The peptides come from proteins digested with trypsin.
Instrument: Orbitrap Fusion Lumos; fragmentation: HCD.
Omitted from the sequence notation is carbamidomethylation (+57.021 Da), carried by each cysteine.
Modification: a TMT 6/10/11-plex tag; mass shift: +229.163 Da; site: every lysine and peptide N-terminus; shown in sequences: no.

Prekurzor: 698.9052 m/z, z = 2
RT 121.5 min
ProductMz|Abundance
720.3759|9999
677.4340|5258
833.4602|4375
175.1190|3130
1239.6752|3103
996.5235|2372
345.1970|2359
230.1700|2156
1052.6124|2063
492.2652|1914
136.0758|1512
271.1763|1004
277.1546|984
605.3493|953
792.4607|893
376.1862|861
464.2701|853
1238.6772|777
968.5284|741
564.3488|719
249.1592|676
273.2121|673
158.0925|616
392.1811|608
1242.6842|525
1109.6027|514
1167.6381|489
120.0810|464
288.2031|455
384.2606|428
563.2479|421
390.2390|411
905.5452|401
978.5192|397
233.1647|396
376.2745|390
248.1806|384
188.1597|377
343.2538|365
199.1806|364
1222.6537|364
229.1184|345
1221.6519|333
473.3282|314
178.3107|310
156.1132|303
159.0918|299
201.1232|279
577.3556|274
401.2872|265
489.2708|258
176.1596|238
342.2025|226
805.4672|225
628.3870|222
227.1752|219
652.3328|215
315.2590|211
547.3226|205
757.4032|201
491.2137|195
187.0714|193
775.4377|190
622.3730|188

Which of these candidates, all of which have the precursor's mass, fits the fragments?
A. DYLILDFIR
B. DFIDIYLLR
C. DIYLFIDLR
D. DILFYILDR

B: DFIDIYLLR.

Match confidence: secure
Labelled peaks: 720.3759 [b4], 677.4340 [y5], 833.4602 [b5], 175.1190 [y1], 996.5235 [b6], 345.1970 [b1], 230.1700 [whole tag], 1052.6124 [y8], 492.2652 [b2], 136.0758 [imm(Y)], 271.1763 [y2-17], 277.1546 [int. IY], 605.3493 [b3], 792.4607 [y6], 376.1862 [int. FID], 464.2701 [a2], 968.5284 [a6], 564.3488 [y4], 249.1592 [int. IY-28], 158.0925 [y1-17], 392.1811 [int. DIY], 1109.6027 [b7], 120.0810 [imm(F)], 288.2031 [y2], 384.2606 [y3-17], 390.2390 [int. IYL], 905.5452 [y7], 978.5192 [b6-18], 199.1806 [int. LL-28], 229.1184 [int. ID], 201.1232 [int. ID-28], 577.3556 [a3], 401.2872 [y3], 489.2708 [int. FIDI], 342.2025 [int. IDI], 805.4672 [a5], 227.1752 [int. LL], 547.3226 [y4-17], 775.4377 [y6-17]